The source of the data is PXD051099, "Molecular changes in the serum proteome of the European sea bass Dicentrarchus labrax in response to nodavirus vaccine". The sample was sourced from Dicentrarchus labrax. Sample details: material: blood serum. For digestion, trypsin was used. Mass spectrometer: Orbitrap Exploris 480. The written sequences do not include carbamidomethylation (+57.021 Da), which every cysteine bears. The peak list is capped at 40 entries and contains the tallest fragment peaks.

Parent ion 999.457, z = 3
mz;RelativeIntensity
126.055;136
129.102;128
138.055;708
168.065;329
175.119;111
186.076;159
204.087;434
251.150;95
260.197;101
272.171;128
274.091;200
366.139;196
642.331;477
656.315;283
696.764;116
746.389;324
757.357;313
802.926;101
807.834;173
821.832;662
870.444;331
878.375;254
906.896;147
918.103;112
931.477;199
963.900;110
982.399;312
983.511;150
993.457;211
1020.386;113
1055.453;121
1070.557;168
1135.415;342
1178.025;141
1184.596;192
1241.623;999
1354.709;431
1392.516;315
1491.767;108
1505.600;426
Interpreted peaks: 175.12: y1, 272.17: y2, 642.33: y7, 757.36: y8, 870.44: y9, 1070.56: y11, 1184.60: y12, 1241.62: y13, 1354.71: y14, 1491.77: y15, 746.39: y15 2+, 802.93: y16 2+, 931.48: y19 2+, 918.10: y26 3+, 1020.39: b8, 1135.42: b9, 1392.52: b12, 696.76: b12 2+, 1505.60: b13, 821.83: b14 2+, 878.38: b15 2+, 906.90: b16 2+, 963.90: b17 2+, 1178.03: b21 2+, 1055.45: b19-NH3 2+, 993.46: parent-H2O 3+, 251.15: internal IH
Proposed peptide: EDCCADRLN[+0.9840]GAEIHIGNSLLDGGAANPR (0.98)
Modified residues: deamidation on N9
Molecular formula: C120H194N40O46S2
Intensity explained: 68%
Cleavages seen: 14 of 27
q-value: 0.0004
Source protein: Fucose binding lectin (B5AXH0)
Organism: Dicentrarchus labrax
Observed mass: 2995.349 Da